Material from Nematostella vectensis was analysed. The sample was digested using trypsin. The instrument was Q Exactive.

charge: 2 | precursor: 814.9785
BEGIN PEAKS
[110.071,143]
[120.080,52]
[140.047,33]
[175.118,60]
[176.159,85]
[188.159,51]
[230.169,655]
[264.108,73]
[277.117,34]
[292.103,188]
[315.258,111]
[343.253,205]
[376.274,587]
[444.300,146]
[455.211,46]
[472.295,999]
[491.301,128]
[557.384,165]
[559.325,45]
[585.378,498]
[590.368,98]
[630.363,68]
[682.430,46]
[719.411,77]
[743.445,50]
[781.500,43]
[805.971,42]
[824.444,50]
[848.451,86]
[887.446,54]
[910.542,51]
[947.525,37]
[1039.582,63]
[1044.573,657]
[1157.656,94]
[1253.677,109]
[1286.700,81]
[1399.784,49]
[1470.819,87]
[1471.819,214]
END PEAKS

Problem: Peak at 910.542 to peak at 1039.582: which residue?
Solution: Observed 129.040, residue mass 129.043, matched to glutamate (E).

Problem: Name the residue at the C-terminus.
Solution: Lysine, written K.

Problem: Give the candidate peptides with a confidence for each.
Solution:
* (tmt)-LEIPVEEVDK(tmt): high, 99%

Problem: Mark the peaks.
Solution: 230.169 = whole tag, 315.258 = a1, 343.253 = b1, 376.274 = y1, 444.300 = a2, 455.211 = int. PVEE, 472.295 = b2, 491.301 = y2, 557.384 = a3, 585.378 = b3, 590.368 = y3, 682.430 = b4, 719.411 = y4, 781.500 = b5, 805.971 = parent-H2O++, 848.451 = y5, 910.542 = b6, 947.525 = y6, 1039.582 = b7, 1044.573 = y7, 1157.656 = y8, 1253.677 = b9, 1286.700 = y9